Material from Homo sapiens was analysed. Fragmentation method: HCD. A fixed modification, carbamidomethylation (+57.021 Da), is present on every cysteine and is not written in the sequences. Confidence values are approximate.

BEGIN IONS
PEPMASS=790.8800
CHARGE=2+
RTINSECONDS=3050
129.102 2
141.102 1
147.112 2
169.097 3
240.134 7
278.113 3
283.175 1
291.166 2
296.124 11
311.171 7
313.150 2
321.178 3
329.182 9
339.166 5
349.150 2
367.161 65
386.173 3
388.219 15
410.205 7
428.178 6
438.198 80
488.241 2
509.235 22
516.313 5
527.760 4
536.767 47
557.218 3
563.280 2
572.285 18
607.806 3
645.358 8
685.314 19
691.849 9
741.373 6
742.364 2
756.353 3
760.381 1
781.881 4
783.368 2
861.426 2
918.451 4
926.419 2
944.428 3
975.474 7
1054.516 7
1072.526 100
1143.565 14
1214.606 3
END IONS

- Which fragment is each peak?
  129.102 (y1-H2O) | 141.102 (int(PA-CO)) | 147.112 (y1) | 169.097 (int(PA)) | 240.134 (int(PAA)) | 278.113 (b3-H2O) | 291.166 (y3) | 296.124 (b3) | 311.171 (int(PAAA)) | 313.150 (int(PGGT)) | 339.166 (a4) | 349.150 (b4-H2O) | 367.161 (b4) | 388.219 (y4) | 410.205 (a5) | 428.178 (int(PGGTD)) | 438.198 (b5) | 488.241 (y10²⁺) | 509.235 (b6) | 516.313 (y5) | 527.760 (y11-H2O²⁺) | 536.767 (y11²⁺) | 557.218 (int(PGGTDE)) | 563.280 (y12-H2O²⁺) | 572.285 (y12²⁺) | 607.806 (y13²⁺) | 645.358 (y6) | 691.849 (y15²⁺) | 760.381 (y7) | 781.881 (p-H2O²⁺) | 861.426 (y8) | 918.451 (y9) | 975.474 (y10) | 1054.516 (y11-H2O) | 1072.526 (y11) | 1143.565 (y12) | 1214.606 (y13)

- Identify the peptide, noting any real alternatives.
  [-17.0265]-QSPAAAPGGTDEKPSGK
Assignment confidence: 99%

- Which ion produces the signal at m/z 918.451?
  The m/z 918.451 peak is y9, meaning the last 9 residues (GTDEKPSGK), charge 1+.